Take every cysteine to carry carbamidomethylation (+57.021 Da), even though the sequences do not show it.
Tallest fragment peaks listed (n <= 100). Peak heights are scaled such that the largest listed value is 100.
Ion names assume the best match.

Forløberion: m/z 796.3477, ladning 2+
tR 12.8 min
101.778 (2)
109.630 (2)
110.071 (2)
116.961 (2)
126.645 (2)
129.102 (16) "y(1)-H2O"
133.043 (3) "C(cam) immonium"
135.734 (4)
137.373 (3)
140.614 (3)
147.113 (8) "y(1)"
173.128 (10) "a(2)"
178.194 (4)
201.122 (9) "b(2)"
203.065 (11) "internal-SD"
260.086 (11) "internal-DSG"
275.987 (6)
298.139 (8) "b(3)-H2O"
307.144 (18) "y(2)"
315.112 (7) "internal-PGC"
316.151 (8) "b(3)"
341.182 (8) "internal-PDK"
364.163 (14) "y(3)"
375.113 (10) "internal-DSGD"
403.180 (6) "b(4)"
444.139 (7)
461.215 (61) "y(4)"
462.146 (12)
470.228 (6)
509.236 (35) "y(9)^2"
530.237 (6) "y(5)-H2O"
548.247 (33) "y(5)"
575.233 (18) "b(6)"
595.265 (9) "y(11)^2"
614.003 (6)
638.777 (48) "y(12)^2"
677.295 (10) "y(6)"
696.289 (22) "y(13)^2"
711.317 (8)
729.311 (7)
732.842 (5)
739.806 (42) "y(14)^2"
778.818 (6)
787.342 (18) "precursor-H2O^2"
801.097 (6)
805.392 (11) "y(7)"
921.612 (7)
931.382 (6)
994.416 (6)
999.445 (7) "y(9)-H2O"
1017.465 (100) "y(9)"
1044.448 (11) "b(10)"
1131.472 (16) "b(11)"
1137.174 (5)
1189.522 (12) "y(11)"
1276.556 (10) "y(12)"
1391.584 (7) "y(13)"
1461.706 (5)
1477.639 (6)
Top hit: LSDSGDPDKESPGCK
Assignment confidence: secure, 99%
Elemental formula: C63H102N18O28S
Explained intensity: 83%
Bond coverage: 12 of 14

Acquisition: MS2 fragmentation method: HCD. Origin: chemical peptide synthesis.